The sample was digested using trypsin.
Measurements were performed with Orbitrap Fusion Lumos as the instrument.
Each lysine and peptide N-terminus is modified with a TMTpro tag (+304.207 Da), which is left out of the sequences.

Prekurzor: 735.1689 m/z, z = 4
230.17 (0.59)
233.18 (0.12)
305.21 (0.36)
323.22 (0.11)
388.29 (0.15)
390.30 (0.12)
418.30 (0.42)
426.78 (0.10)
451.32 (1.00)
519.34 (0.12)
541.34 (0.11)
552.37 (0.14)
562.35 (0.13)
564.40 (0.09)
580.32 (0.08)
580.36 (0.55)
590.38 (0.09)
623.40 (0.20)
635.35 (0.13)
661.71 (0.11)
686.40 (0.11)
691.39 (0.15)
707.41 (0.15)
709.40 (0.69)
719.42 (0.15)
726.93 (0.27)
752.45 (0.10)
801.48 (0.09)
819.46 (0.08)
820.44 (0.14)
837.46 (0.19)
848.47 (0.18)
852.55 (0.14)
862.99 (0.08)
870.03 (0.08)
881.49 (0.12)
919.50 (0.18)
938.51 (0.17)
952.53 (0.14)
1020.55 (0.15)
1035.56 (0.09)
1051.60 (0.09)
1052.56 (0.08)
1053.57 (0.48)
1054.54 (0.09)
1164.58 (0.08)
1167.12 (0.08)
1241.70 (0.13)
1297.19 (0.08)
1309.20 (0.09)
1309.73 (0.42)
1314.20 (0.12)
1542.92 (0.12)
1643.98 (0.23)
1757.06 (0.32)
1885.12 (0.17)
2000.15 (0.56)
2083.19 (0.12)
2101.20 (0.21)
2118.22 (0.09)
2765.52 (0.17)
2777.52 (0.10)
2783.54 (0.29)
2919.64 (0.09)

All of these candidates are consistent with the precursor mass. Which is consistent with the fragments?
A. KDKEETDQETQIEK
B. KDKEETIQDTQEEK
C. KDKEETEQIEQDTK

(B)
Count of matched b and y ions: 7 for A, 13 for B and 6 for C.

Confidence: 0.99
Peaks accounted for: 305.21 (intact tag) | 426.78 (b2++) | 451.32 (y1) | 562.35 (y2-H2O) | 580.36 (y2) | 691.39 (y3-H2O) | 709.40 (y3) | 819.46 (y4-H2O) | 820.44 (y4-NH3) | 837.46 (y4) | 852.55 (b2) | 870.03 (b7-H2O++) | 938.51 (y5) | 1164.58 (y7-NH3) | 1542.92 (b5) | 1643.98 (b6) | 1757.06 (b7) | 1885.12 (b8) | 2000.15 (b9) | 2083.19 (b10-H2O) | 2101.20 (b10)